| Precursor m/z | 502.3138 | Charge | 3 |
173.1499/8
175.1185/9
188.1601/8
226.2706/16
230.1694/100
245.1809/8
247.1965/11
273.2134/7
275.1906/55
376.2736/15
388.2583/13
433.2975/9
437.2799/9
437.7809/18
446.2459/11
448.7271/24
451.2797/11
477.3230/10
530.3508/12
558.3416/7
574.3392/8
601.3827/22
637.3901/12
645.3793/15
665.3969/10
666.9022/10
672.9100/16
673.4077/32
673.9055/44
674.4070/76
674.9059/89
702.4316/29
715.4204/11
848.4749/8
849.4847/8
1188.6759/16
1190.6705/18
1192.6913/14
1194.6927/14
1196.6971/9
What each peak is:
376.27 → y1
477.32 → y2
702.43 → y4
530.35 → y5²⁺
446.25 → b2
230.17 → intact tag
Peptide matches:
- (tmt)-SEK(tmt)PQTK(tmt) (confidence 0.90)
Molecular formula: C58[13C]12H120N13[15N]3O19; Monoisotopic mass: 1503.9229 Da; Mass error: -2.2 ppm; Share of listed intensity explained: 21%; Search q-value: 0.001; Stretches of unproven order: S1-E2, P4-Q5

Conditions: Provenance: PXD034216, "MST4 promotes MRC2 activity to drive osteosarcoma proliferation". The sample was prepared from Homo sapiens. Conditions of this sample: strain: SaOS-2; material: osteosarcoma cells; tmt mix: MST4 overexpression and empty vector control, three replicates each. Proteins were subjected to digestion with trypsin. The instrument in this experiment was Orbitrap Fusion; ions were fragmented by HCD.